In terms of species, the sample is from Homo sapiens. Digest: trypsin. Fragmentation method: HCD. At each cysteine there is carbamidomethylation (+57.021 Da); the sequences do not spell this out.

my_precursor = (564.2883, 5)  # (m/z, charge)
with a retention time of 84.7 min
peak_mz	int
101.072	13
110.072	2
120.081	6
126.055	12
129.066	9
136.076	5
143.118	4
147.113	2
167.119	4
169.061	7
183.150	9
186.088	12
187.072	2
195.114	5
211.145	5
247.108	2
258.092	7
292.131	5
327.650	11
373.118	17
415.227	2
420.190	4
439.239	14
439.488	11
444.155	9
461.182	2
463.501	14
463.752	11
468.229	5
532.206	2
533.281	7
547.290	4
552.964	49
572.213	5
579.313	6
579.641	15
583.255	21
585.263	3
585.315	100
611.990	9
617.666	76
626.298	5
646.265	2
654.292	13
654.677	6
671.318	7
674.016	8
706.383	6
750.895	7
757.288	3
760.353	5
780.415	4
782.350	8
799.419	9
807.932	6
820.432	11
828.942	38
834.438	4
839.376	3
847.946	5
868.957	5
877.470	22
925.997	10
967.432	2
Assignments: 780.42 -> y13²⁺ | 828.94 -> y14²⁺ | 552.96 -> y14³⁺ | 877.47 -> y15²⁺ | 585.32 -> y15³⁺ | 926.00 -> y16²⁺ | 617.67 -> y16³⁺ | 211.15 -> b2 | 468.23 -> b4 | 583.26 -> b5 | 654.29 -> b6 | 782.35 -> b7 | 839.38 -> b8 | 967.43 -> b9 | 820.43 -> y14-NH3²⁺ | 868.96 -> y15-NH3²⁺ | 183.15 -> a2 | 626.30 -> a6 | 167.12 -> int(PP-CO) | 186.09 -> int(QG) | 187.07 -> int(DA) | 195.11 -> int(PP) | 258.09 -> int(PC) | 373.12 -> int(PCD) | 444.16 -> int(PCDA) | 572.21 -> int(PCDAQ) | 101.07 -> Imm-Q | 120.08 -> Imm-F
Candidates: {"PLPCDAQGQPPPCNRPGFVTVTRPR": "90%"}
Molecular formula: C121H193N39O35S2
Mass error: +3.1 ppm
Matched intensity: 67%
From protein: Mucin-5B (MUC5B, Q9HC84)
Position in protein: 5448-5472
Precursor neutral mass: 2816.405 Da